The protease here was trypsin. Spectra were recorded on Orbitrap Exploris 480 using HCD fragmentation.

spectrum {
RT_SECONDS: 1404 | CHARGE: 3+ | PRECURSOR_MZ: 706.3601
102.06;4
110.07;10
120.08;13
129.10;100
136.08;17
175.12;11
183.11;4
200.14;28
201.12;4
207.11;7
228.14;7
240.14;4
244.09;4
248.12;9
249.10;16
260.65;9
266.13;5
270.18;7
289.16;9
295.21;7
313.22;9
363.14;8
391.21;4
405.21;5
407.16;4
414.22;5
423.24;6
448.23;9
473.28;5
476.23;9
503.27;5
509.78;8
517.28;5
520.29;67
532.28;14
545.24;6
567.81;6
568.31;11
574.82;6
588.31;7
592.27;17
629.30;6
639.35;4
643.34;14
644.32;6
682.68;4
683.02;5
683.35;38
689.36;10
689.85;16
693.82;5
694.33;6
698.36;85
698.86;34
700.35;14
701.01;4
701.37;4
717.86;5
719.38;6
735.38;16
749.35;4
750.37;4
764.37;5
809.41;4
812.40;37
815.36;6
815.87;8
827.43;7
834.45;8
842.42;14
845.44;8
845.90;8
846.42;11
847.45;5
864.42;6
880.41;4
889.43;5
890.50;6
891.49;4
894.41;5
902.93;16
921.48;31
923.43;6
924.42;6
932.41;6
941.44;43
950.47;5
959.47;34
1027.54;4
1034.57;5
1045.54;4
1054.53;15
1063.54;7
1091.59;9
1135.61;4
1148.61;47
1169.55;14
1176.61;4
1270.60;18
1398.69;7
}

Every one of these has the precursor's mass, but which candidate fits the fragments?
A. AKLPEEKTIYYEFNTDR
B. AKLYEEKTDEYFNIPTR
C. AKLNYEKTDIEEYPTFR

Choice C, AKLNYEKTDIEEYPTFR. Matches (b and y ions) = 5 for A, 5 for B and 22 for C.

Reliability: very strong, 99%
Peak assignments:
- y1 +R, 175.12
- y3 +TF, 423.24
- y4 +P, 520.29
- y4++, 260.65
- y5 +Y, 683.35
- y6 +E, 812.40
- y7 +E, 941.44
- y8 +I, 1054.53
- y9 +D, 1169.55
- y10 +T, 1270.60
- y11 +K, 1398.69
- y12++ +E, 764.37
- y13++ +Y, 845.90
- y14++ +N, 902.93
- y15++ +L, 959.47
- y16+++ +K, 682.68
- b2 +AK, 200.14
- b3 +L, 313.22
- b6 +NYE, 719.38
- b9 +KTD, 1063.54
- b9++, 532.28
- b10 +I, 1176.61
- b12++ +EE, 717.86
- y4-NH3, 503.27
- y7-H2O, 923.43
- y7-NH3, 924.42
- y14-NH3++, 894.41
- y15-H2O++, 950.47
- b2-NH3, 183.11
- b3-H2O, 295.21
- b6-H2O, 701.37
- b9-H2O, 1045.54
- b15-H2O++, 889.43
- p-H2O+++, 700.35
- LN internal, 228.14
- NYE internal, 407.16
- immonium E, 102.06
- immonium F, 120.08
- immonium Y, 136.08
- y16+++ isotope, 683.02
Likely interfering peptide: SGKLSPSTSISFNEESNDVHISTDGGR (4+, m/z 706.09): y3 289.16, b5 473.28, y6 592.27, y8 842.42, b9 845.44